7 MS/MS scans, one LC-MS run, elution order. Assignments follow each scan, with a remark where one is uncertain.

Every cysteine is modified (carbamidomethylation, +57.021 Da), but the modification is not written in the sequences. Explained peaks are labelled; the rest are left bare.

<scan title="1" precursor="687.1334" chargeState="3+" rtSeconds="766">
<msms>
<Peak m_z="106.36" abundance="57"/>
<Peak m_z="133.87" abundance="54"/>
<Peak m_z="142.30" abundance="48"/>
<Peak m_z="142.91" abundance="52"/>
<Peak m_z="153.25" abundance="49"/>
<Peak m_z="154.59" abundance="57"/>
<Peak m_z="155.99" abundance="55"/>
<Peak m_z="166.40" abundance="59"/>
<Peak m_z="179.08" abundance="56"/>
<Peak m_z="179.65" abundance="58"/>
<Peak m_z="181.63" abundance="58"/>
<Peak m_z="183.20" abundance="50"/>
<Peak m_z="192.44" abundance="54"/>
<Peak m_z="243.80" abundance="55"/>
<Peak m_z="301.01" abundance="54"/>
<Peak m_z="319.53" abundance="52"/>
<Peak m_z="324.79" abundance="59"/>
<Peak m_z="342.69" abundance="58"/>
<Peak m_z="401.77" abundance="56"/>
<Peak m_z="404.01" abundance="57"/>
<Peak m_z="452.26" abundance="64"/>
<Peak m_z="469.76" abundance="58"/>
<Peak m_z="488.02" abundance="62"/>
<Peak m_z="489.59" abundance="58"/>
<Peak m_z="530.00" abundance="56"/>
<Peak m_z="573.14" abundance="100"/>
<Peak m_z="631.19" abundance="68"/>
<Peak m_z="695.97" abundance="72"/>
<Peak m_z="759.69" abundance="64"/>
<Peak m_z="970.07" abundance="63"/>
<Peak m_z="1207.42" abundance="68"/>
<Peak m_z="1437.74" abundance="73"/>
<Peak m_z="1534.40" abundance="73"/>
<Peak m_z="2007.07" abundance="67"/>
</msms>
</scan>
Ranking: no peptide assigned

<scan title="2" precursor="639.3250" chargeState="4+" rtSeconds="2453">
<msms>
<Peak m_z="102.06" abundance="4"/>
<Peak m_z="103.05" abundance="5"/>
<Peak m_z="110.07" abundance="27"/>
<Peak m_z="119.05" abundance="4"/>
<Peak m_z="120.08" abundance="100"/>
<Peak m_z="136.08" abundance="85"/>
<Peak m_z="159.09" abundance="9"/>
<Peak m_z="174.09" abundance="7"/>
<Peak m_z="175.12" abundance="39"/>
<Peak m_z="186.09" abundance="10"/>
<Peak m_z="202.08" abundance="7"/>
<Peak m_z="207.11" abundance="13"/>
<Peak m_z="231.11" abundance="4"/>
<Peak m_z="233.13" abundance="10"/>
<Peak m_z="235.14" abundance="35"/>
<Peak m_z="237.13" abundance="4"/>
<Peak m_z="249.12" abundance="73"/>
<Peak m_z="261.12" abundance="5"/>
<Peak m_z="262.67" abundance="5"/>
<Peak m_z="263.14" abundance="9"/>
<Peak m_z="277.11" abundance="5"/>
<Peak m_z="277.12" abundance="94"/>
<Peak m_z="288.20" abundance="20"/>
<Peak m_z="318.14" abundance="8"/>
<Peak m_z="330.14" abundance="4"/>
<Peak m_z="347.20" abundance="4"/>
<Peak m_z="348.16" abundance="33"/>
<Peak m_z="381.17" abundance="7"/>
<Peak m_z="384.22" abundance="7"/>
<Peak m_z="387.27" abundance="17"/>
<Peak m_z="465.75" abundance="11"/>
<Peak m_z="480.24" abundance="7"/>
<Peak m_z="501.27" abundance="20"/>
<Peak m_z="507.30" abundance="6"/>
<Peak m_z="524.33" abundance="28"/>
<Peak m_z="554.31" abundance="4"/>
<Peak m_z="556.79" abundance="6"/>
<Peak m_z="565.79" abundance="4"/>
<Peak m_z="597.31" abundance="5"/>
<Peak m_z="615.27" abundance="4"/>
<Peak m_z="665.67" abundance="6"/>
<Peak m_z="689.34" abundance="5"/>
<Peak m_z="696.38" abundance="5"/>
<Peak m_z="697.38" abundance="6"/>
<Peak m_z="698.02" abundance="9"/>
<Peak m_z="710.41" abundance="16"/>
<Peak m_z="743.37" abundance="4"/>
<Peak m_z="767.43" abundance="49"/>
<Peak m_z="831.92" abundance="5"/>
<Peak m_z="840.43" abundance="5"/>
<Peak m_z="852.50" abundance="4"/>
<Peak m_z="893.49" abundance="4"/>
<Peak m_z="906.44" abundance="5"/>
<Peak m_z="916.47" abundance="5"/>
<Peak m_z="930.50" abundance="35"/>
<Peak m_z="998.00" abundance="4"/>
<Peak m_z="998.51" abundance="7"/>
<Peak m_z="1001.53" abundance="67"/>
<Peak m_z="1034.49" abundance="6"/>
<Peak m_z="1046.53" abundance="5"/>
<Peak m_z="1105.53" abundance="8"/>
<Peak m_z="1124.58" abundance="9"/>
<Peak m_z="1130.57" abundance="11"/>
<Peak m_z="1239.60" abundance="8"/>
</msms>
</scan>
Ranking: unidentified

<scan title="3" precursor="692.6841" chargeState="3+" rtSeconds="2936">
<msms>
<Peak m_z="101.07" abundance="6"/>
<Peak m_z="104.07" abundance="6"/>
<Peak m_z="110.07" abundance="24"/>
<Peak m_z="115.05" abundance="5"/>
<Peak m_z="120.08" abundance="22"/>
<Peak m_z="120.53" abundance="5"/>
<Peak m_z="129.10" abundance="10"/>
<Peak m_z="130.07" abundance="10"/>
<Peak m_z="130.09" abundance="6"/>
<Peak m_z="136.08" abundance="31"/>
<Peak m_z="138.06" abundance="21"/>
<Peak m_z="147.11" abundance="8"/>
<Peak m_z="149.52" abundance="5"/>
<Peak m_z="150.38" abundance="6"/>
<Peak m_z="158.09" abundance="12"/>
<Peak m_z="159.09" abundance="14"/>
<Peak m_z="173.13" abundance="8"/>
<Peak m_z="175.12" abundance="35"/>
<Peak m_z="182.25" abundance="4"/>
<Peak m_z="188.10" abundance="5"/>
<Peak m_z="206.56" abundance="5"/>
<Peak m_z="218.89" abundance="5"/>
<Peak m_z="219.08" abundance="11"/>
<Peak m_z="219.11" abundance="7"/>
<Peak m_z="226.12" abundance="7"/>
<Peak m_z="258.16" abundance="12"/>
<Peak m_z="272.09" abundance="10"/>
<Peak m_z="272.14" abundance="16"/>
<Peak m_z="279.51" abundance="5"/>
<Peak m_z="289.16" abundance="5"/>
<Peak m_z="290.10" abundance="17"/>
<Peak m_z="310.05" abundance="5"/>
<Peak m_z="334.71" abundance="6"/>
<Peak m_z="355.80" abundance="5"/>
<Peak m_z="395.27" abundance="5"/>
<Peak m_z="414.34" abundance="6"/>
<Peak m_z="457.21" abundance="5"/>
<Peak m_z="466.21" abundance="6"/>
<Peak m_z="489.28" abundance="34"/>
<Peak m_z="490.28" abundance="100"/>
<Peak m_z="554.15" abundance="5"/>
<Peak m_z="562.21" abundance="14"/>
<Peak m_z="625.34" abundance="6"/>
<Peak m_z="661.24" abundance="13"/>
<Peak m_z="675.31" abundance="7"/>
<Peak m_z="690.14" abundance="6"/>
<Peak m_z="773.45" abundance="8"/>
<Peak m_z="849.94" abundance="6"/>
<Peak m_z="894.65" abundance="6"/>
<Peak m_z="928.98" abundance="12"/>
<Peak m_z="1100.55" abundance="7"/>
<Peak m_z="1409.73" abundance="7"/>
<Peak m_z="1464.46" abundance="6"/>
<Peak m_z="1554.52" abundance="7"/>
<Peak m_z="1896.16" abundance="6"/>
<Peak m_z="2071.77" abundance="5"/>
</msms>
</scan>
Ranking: no confident match

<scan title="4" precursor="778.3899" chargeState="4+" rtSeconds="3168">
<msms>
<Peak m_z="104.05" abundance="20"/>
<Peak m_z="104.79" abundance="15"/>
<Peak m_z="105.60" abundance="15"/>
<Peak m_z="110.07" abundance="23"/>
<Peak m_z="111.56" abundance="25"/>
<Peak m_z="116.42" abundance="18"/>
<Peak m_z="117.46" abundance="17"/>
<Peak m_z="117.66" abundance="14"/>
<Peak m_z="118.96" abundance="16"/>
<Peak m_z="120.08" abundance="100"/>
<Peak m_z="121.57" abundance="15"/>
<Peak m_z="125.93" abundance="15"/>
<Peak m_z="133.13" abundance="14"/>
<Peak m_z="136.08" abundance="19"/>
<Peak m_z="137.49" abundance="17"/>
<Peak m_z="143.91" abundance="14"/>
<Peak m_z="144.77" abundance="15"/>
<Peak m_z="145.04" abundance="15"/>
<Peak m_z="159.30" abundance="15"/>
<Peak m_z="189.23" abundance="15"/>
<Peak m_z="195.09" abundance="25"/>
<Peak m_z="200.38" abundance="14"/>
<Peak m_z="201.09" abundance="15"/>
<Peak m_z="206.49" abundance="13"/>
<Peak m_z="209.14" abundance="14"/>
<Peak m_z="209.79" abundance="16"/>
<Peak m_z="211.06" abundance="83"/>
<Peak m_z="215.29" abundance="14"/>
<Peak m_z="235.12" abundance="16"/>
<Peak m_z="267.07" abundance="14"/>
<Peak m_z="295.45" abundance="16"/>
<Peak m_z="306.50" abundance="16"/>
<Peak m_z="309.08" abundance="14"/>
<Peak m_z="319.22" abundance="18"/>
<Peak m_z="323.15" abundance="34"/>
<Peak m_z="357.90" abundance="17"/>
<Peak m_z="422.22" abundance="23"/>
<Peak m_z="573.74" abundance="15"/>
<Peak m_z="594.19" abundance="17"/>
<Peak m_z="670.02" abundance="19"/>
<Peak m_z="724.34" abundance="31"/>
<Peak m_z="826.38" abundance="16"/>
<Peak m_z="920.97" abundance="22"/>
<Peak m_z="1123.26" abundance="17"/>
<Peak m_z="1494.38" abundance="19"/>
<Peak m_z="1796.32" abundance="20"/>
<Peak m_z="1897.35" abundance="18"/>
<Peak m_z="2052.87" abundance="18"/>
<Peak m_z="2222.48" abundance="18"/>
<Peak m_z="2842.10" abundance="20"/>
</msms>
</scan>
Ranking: unidentified

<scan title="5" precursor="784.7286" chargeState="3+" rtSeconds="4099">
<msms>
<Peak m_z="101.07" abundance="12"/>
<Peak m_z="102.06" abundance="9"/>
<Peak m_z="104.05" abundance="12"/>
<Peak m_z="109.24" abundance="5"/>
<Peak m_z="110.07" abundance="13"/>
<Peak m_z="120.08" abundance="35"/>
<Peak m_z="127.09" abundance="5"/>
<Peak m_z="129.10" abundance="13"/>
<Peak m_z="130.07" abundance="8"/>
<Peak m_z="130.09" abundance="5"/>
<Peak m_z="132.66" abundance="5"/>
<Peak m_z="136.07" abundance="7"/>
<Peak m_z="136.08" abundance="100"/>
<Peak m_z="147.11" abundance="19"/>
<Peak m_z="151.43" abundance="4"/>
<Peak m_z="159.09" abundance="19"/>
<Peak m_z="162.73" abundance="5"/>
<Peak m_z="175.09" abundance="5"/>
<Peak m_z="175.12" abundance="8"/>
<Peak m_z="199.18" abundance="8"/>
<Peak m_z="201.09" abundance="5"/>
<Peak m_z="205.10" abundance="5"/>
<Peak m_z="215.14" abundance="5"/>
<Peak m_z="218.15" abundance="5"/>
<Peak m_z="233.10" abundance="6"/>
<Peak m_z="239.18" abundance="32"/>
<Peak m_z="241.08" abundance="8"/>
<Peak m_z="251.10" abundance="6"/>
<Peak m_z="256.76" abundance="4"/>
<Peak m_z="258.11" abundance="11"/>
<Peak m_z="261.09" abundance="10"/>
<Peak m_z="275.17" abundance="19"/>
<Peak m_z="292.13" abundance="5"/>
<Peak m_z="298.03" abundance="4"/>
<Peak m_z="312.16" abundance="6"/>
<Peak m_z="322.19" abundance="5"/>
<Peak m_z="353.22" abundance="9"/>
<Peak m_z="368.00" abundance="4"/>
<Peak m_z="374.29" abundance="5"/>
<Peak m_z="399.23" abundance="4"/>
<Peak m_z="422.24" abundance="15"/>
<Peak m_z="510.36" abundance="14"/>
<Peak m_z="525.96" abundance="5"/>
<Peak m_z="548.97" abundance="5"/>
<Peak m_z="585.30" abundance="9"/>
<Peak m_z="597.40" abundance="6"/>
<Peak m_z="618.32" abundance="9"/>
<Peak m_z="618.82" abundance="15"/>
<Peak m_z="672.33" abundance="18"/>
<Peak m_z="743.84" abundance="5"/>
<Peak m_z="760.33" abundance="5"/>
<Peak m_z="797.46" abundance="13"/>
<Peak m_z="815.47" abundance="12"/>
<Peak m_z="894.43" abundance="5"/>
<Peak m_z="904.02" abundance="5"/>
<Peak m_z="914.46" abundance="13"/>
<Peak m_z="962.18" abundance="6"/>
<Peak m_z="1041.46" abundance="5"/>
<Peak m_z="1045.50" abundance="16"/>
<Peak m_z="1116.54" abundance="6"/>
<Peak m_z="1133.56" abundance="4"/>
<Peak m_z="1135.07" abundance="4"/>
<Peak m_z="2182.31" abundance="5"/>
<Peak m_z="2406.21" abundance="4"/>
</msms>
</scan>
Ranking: no confident match

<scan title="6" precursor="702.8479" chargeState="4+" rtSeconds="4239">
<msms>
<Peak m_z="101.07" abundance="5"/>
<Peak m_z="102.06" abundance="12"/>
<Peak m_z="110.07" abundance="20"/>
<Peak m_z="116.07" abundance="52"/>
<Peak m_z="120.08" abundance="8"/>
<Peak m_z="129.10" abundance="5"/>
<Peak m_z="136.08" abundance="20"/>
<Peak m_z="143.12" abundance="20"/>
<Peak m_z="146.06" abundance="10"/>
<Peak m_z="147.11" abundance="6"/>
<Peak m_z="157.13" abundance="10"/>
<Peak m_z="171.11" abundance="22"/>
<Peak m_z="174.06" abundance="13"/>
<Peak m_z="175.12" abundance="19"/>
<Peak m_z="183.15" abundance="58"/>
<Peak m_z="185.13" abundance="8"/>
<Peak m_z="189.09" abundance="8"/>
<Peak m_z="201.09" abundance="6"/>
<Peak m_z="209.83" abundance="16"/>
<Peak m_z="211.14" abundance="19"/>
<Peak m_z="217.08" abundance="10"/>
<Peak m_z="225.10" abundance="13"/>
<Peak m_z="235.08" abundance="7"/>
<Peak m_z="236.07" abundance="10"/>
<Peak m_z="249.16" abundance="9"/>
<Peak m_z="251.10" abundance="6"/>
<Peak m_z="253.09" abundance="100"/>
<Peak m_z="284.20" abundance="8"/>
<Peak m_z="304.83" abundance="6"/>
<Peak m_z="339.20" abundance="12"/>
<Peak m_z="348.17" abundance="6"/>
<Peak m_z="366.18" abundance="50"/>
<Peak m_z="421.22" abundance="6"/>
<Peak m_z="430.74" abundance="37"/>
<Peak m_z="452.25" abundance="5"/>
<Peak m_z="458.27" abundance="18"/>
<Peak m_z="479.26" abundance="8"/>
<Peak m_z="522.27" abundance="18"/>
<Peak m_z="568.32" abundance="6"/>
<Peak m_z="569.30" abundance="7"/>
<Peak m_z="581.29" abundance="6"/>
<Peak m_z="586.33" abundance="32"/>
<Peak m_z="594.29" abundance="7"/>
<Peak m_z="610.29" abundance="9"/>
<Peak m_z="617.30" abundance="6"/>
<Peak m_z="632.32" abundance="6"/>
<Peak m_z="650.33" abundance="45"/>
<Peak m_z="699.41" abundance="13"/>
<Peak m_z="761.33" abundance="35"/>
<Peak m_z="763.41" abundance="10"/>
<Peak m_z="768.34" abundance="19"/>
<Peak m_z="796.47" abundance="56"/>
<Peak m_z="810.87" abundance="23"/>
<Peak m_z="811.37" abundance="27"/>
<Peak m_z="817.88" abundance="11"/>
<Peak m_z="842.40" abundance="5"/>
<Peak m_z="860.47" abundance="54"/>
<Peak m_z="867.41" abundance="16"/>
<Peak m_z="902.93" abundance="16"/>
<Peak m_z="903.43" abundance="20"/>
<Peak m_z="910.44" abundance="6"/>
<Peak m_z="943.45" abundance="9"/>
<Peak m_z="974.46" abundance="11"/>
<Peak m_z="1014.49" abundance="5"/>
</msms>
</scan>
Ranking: no reliable match

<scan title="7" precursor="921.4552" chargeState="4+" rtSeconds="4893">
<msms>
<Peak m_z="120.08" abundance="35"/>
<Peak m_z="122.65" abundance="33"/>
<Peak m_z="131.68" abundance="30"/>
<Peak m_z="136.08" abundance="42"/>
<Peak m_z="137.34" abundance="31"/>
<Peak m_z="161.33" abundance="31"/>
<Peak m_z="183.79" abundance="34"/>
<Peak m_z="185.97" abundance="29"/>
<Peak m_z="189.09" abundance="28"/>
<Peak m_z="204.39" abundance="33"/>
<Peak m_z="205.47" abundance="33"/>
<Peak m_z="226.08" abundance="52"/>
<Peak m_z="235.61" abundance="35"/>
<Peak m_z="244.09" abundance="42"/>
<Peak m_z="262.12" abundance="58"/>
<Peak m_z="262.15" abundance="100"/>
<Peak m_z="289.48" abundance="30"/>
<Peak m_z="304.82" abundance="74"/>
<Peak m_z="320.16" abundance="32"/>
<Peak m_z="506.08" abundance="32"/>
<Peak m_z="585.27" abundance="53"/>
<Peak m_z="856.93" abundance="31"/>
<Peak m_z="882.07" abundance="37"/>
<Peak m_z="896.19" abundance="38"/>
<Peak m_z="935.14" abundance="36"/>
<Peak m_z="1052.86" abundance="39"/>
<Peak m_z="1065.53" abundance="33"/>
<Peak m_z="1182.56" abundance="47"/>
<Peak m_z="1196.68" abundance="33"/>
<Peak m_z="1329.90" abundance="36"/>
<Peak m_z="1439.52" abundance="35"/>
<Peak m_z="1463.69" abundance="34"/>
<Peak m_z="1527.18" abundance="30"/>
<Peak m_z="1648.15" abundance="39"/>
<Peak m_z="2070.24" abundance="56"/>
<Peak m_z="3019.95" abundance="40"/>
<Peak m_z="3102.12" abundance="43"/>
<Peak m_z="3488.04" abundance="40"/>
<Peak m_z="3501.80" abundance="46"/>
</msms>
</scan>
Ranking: unassigned

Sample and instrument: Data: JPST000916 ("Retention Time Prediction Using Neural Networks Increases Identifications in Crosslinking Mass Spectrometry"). The sample is from Escherichia coli. E. coli K-12 lysate SEC-fractionated, crosslinked with DSS, pooled, reduced/alkylated, LysC/trypsin digested, SCX and hSAX fractionated; nano-RP C18 50 cm LC, Q Exactive HF (or Fusion Lumos), top10 stepped-HCD, precursors z=3-6. Experimental condition: strain: K-12 BW25113; material: cell lysate (soluble high molecular weight proteome); treatment: crosslinked with disuccinimidyl suberate; extract: SEC fractions pooled, SCX and hSAX fractionation; fraction: SCX 18, hSAX 10. Digestion was done with trypsin.